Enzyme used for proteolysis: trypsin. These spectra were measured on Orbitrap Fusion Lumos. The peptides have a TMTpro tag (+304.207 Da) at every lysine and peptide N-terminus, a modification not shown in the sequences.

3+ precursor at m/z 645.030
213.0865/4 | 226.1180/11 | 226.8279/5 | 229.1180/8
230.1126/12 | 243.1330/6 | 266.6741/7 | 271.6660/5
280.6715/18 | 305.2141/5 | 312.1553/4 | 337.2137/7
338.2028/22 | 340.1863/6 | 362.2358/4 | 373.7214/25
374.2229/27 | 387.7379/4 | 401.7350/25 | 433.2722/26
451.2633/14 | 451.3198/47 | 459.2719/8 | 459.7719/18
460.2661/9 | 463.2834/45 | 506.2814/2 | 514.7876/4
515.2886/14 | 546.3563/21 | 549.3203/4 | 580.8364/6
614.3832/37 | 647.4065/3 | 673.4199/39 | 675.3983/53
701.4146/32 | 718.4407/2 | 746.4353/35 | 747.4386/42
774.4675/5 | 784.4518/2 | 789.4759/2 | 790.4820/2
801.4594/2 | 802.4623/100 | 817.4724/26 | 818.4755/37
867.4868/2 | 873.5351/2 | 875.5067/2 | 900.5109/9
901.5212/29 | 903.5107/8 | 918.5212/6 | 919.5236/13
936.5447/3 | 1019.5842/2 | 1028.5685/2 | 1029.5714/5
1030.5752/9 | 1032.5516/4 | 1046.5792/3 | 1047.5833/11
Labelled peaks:
- 451.3198: y1 +K
- 614.3832: y2 +Y
- 701.4146: y3 +S
- 401.7350: y4++ +T
- 903.5107: y5 +T
- 1032.5516: y6 +E
- 362.2358: b1 +G
- 463.2834: b2 +T
- 673.4199: b4 +PI
- 802.4623: b5 +E
- 1030.5752: b7 +VE
- 784.4518: b5-H2O
- 774.4675: a5
- 340.1863: int PIE
- 305.2141: cleaved tag
Best hit: GTPIEVETTSYK
Confidence: very strong, 99%
Alternatives: n/a
Formula: C74[13C]14H143N15[15N]4O28 | Calculated monoisotopic mass: 1932.0701 Da | Explained intensity: 39% | Backbone bonds with an ion: 10 of 11 | Protein match: Major outer membrane protein (Bd0427, Q6MQN4) | Position in protein: 222-233 | Protein's organism: Bdellovibrio bacteriovorus | Peptide ends: one end was not made by the enzyme